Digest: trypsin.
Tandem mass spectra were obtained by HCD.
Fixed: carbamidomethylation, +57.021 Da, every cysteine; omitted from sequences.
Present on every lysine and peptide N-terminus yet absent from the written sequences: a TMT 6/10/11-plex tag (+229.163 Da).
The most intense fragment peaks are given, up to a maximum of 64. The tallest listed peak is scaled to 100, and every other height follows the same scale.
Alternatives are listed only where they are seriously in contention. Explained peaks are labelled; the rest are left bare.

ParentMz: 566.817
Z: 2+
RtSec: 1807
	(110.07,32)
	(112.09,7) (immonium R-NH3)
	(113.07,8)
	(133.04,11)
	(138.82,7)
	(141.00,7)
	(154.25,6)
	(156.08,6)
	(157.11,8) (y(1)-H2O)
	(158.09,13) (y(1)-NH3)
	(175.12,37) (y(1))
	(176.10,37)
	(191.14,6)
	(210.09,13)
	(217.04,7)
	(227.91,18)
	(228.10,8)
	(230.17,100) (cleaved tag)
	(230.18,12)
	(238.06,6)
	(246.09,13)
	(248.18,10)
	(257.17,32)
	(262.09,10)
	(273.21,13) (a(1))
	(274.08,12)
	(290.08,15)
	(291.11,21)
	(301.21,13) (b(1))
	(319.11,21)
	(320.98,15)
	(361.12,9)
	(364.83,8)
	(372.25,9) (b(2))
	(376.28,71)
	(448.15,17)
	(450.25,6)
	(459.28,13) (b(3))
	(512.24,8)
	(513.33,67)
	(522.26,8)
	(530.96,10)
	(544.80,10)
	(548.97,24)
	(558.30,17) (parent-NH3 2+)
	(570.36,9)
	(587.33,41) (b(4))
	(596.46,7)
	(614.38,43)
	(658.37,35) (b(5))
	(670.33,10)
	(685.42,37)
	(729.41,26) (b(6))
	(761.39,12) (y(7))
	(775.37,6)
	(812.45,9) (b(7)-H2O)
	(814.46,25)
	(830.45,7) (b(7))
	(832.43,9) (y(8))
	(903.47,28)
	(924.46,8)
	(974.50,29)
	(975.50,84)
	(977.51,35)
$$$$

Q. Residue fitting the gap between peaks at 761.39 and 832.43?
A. Delta = 71.04; match: alanine (A) (residue mass 71.04).

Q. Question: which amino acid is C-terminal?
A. Arginine, R.

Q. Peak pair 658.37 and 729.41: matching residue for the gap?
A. With a residue mass of 71.04, alanine (A) matches the gap of 71.04.

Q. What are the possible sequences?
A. AASQAATQR (prob. 0.99)

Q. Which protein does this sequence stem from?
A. G2 and S phase-expressed protein 1 (GTSE1, Q9NYZ3), residues 221 to 229.

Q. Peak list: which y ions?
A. y1, y7 and y8.

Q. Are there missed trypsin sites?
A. No.